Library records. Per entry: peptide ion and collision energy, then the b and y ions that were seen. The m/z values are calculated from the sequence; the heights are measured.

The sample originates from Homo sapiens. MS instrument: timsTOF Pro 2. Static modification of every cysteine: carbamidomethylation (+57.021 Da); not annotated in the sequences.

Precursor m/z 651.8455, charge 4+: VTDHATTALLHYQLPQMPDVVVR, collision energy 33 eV
274.187	7.1 <y2>
316.150	14.1 <b3>
342.706	42.9 <y6^2+>
373.256	36.4 <y3>
408.226	7.1 <y7^2+>
453.209	25.0 <b4>
455.735	16.3 <b9^2+>
472.255	27.7 <y8^2+>
472.324	87.0 <y4>
524.246	23.4 <b5>
580.807	22.8 <b11^2+>
587.351	65.2 <y5>
625.294	13.6 <b6>
662.338	48.9 <b12^2+>
684.404	96.2 <y6>
726.342	11.4 <b7>
726.367	100.0 <b13^2+>
782.910	97.8 <b14^2+>
797.379	7.1 <b8>
815.444	5.4 <y7>
895.465	11.4 <b16^2+>
910.463	5.4 <b9>
943.503	6.5 <y8>
960.985	20.1 <b17^2+>
1023.547	16.3 <b10>
1160.606	12.0 <b11>

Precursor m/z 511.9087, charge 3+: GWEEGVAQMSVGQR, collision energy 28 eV
244.108	15.6 <b2>
339.174	49.0 <y6^2+>
360.199	43.5 <y3>
373.151	7.5 <b3>
403.203	29.2 <y7^2+>
459.267	27.9 <y4>
546.299	100.0 <y5>
559.215	30.6 <b5>
658.283	32.6 <b6>
677.340	70.1 <y6>
729.320	26.5 <b7>
805.398	30.6 <y7>
857.379	25.9 <b8>
876.436	15.0 <y8>

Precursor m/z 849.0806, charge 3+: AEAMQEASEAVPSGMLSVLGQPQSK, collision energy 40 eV
234.145	32.6 <y2>
272.124	41.9 <b3>
362.203	7.8 <y3>
403.165	21.7 <b4>
459.256	100.0 <y4>
472.264	55.8 <y9^2+>
531.223	55.8 <b5>
587.315	31.0 <y5>
644.336	62.8 <y6>
660.266	48.8 <b6>
714.879	49.6 <y14^2+>
731.303	8.5 <b7>
757.420	43.4 <y7>
764.414	27.1 <y15^2+>
818.335	17.1 <b8>
856.489	31.8 <y8>
943.521	10.1 <y9>
947.378	27.1 <b9>
1018.415	34.9 <b10>
1056.605	27.9 <y10>
1117.483	17.1 <b11>
1187.645	39.5 <y11>
1244.667	7.8 <y12>

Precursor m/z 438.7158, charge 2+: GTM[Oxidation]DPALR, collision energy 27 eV
288.203	35.1 <y2>
306.112	8.2 <b3>
359.240	31.3 <y3>
421.139	34.3 <b4>
456.293	100.0 <y4>
571.320	31.3 <y5>
589.229	7.5 <b6>
718.355	43.3 <y6>

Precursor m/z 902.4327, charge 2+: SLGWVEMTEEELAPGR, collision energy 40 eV
232.140	74.5 <y2>
258.145	42.5 <b3>
329.193	89.6 <y3>
400.230	100.0 <y4>
444.224	67.0 <b4>
513.314	32.1 <y5>
543.293	84.9 <b5>
642.357	39.6 <y6>
672.335	52.8 <b6>
771.400	10.4 <y7>
803.376	57.6 <b7>
900.442	20.8 <y8>
904.423	45.3 <b8>
1001.490	76.4 <y9>
1033.466	20.8 <b9>
1132.530	22.6 <y10>
1261.573	10.4 <y11>

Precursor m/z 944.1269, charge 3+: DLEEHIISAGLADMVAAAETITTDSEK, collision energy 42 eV
625.325	72.6 <b12^2+>
680.310	77.4 <y6>
682.838	82.3 <b13^2+>
748.359	21.0 <b14^2+>
793.394	40.3 <y7>
833.411	66.1 <b16^2+>
937.463	100.0 <b8>
1065.521	16.1 <b10>
1094.521	35.5 <y10>

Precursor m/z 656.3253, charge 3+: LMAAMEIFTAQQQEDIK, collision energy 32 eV
260.197	98.5 <y2>
316.169	29.0 <b3>
375.224	42.0 <y3>
380.695	75.3 <y6^2+>
387.206	81.2 <b4>
444.725	92.8 <y7^2+>
480.243	33.3 <y8^2+>
504.266	100.0 <y4>
518.247	31.9 <b5>
530.767	71.0 <y9^2+>
632.325	42.0 <y5>
647.289	85.5 <b6>
760.373	14.5 <b7>
760.384	34.8 <y6>
790.885	62.3 <y13^2+>
826.403	18.8 <y14^2+>
888.442	84.1 <y7>
959.479	40.6 <y8>
1207.585	46.4 <b11>
1207.595	49.3 <y10>

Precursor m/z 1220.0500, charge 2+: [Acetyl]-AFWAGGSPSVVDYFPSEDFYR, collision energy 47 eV
447.203	18.5 <b3>
485.251	38.5 <y3>
518.240	76.9 <b4>
575.261	44.6 <b5>
600.278	55.4 <y4>
632.283	58.4 <b6>
719.315	100.0 <b7>
729.320	41.5 <y5>
816.367	66.2 <b8>
913.405	18.5 <y7>
1060.473	16.9 <y8>
1101.536	15.4 <b11>
1223.537	15.4 <y9>
1437.632	15.4 <y11>

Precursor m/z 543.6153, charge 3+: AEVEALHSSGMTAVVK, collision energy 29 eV
201.087	39.6 <b2>
246.181	14.7 <y2>
300.155	27.1 <b3>
416.287	14.1 <y4>
429.198	37.3 <b4>
500.235	26.0 <b5>
508.763	100.0 <y10^2+>
517.334	11.9 <y5>
565.305	12.4 <y11^2+>
600.824	23.2 <y12^2+>
607.280	30.5 <b12^2+>
648.375	23.2 <y6>
665.345	36.2 <y13^2+>
692.332	31.1 <b14^2+>
705.396	31.1 <y7>
714.879	82.5 <y14^2+>
779.401	15.8 <y15^2+>
792.428	22.0 <y8>
879.460	19.8 <y9>
1016.519	35.6 <y10>

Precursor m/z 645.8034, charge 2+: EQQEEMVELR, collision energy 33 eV
258.108	76.3 <b2>
288.203	67.8 <y2>
386.167	57.6 <b3>
417.246	91.5 <y3>
515.210	100.0 <b4>
516.314	72.9 <y4>
647.354	57.6 <y5>
776.397	42.4 <y6>
905.440	84.8 <y7>
1033.498	37.3 <y8>

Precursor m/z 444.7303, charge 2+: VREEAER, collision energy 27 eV
304.162	21.7 <y2>
375.199	58.7 <y3>
504.241	23.9 <y4>
514.262	91.3 <b4>
585.299	45.7 <b5>
633.284	84.8 <y5>
714.342	100.0 <b6>